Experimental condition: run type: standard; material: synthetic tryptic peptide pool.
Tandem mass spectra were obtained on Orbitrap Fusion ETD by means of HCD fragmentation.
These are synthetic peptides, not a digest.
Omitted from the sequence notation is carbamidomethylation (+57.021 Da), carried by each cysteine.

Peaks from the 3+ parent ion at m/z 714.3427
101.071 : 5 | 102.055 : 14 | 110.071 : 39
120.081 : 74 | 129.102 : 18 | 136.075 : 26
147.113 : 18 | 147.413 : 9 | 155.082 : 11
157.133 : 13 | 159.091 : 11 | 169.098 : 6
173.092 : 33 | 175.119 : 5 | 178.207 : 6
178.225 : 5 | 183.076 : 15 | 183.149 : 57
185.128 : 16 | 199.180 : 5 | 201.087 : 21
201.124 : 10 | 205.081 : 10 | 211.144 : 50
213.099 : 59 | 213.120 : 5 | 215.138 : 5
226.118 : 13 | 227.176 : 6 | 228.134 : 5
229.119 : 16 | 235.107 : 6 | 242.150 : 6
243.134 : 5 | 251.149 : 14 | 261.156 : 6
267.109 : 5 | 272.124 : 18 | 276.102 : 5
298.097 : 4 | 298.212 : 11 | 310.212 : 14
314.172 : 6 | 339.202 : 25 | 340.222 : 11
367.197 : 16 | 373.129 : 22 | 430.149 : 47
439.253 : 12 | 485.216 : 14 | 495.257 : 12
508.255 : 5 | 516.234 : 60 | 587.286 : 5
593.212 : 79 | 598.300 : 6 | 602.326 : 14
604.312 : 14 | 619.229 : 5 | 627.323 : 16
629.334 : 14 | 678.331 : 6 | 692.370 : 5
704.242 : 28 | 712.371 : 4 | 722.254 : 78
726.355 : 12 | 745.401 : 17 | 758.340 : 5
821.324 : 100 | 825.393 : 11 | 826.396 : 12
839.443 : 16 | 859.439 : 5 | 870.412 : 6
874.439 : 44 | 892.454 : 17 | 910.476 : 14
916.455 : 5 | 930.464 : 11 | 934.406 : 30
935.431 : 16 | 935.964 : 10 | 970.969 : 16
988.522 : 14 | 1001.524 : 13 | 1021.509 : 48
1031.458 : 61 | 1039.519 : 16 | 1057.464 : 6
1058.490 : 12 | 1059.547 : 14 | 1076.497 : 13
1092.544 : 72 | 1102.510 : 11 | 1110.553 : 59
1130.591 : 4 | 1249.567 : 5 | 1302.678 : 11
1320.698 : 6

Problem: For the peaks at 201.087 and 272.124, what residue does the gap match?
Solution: Gap: 71.037 | Match: alanine (A) | Residue mass: 71.037

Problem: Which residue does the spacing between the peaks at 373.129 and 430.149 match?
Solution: Between the peaks lies a gap of 57.020, matching glycine (G), for which the residue mass is 57.021.

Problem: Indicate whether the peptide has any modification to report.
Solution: No.

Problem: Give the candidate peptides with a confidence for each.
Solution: EAAIQLHEFAPLVEYGCHG (prob. 99%)

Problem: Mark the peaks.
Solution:
Q immonium 101.071
a1+ 102.055
H immonium 110.071
F immonium 120.081
Y immonium 136.075
int AI-CO 157.133
int AP 169.098
a2+ 173.092
b2-H2O+ 183.076
int PL-CO 183.149
int AI 185.128
b2+ 201.087
int VE-CO 201.124
int PL 211.144
y2+ 213.099
int VE 229.119
int IQ 242.150
int LH 251.149
int HE 267.109
b3+ 272.124
int CH 298.097
int PLV 310.212
b4-H2O+ 367.197
y3+ 373.129
y4+ 430.149
int PLVE 439.253
int HEFA 485.216
b5-H2O+ 495.257
int QLHE 508.255
y9++ 516.234
y5+ 593.212
int PLVEY 602.326
b11++ 604.312
y6-H2O+ 704.242
y6+ 722.254
b7-H2O+ 745.401
y13++ 758.340
y7+ 821.324
b8-H2O+ 874.439
b8+ 892.454
y8+ 934.406
y17++ 970.969
b9-H2O+ 1021.509
y9+ 1031.458
b9+ 1039.519
b10-H2O+ 1092.544
y10+ 1102.510
b10+ 1110.553
y11+ 1249.567
b12-H2O+ 1302.678
b12+ 1320.698

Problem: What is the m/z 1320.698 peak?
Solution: That's b12+ at m/z 1320.698, in other words the first 12 residues (EAAIQLHEFAPL), charge 1+.

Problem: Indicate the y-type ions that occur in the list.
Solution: y2, y3, y4, y5, y6, y7, y8, y9, y10, y11, y13 and y17.

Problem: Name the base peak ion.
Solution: The ion y7+ gives the peak at m/z 821.324; it corresponds to the last 7 residues (VEYGCHG), charge 1+.

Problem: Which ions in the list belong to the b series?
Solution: b2, b3, b8, b9, b10, b11 and b12.